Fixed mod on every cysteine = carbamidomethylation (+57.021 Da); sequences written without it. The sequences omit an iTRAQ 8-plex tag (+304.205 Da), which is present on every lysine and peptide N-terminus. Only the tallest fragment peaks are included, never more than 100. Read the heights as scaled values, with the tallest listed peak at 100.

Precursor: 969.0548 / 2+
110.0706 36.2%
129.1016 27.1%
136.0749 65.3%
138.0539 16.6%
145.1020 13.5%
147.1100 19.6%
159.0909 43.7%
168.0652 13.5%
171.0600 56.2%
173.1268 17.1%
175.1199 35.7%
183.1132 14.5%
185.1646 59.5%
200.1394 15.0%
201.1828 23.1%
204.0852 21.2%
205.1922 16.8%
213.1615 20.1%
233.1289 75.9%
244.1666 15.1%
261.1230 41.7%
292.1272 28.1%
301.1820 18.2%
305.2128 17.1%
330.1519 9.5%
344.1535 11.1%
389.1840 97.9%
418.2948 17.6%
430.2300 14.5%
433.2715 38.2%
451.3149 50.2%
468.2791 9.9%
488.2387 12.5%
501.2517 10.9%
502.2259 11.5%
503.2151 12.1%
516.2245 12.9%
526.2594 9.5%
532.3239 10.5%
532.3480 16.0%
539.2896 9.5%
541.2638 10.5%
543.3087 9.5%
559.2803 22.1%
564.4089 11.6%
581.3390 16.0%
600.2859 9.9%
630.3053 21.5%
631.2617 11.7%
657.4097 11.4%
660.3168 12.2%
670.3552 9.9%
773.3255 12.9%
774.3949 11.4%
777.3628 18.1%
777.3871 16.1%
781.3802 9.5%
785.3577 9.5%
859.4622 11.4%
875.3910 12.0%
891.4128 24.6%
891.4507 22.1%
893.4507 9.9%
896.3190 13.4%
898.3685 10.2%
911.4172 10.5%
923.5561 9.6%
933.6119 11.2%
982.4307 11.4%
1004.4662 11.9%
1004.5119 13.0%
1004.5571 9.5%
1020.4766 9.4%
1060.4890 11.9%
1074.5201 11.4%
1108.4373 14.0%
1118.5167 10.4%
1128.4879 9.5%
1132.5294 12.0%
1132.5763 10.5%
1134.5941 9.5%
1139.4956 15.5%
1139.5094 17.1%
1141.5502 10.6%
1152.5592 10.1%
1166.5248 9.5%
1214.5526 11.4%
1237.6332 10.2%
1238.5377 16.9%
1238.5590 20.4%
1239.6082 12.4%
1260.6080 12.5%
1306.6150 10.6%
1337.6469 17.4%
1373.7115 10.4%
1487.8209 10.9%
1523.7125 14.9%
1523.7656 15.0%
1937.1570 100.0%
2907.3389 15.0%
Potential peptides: {"QVEDDIQQLLK": 0.90}
Modifications: only the fixed ones; Formula: C71[13C]14H145N21[15N]2O27; Calculated monoisotopic mass: 1936.1091 Da; Intensity explained: 11%; Bonds covered: 7 of 10; Source protein: 26S proteasome regulatory subunit 7 (PSMC2, A0ABI7XUM1); Position in protein: 47-57; Order not fixed by the main ion series: E3-D5, Q8-L9
Identified fragments: y1 at 451.3149, y2 at 564.4089, y5 at 933.6119, b1 at 433.2715, b2 at 532.3480, b5 at 891.4507, b6 at 1004.5119, b7 at 1132.5763, b9 at 1373.7115, y10-NH3 at 1487.8209, whole tag at 305.2128

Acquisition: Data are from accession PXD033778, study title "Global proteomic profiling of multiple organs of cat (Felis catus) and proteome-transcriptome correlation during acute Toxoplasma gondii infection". The sample was prepared from Felis catus. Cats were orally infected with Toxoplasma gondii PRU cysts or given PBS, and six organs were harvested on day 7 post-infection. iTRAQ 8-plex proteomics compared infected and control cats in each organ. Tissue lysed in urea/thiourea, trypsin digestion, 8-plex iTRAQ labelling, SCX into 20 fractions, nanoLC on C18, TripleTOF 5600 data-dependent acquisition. Conditions of this sample: time: 7 days post-infection. Protein digestion was performed with trypsin. Instrument: TripleTOF 5600.